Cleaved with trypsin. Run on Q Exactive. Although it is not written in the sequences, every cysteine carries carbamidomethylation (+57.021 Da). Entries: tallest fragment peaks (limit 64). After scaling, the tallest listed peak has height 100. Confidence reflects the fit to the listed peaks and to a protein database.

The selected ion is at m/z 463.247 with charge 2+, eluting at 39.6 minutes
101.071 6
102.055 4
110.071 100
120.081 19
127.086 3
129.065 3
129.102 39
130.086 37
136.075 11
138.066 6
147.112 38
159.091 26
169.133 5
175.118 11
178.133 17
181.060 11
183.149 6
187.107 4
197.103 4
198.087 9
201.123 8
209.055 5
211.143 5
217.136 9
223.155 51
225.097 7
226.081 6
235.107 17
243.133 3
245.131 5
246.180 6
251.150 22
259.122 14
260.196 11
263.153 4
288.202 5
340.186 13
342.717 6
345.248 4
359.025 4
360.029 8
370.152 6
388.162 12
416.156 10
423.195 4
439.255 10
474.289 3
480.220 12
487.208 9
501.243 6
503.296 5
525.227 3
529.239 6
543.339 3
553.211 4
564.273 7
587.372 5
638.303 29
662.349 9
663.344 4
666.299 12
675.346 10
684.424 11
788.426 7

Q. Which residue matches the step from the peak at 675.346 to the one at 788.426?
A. Spacing 113.080 -> leucine or isoleucine (L/I), residue mass 113.084.

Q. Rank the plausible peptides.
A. HIGDGWIK
Confidence: 0.99

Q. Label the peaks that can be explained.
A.
mz,ion
147.11,y1
260.20,y2
503.30,y4
675.35,y6
788.43,y7
251.15,b2
423.20,b4
480.22,b5
666.30,b6
129.10,y1-H2O
130.09,y1-NH3
223.16,a2
638.30,a6
416.16,internal GDGW
110.07,H immonium
159.09,W immonium
Further peaks fit a co-eluting peptide: QNPLEVVK, charge 2, m/z 463.77; its peaks: y2 246.18, y3 345.25, y4 474.29, y5 587.37, y6 684.42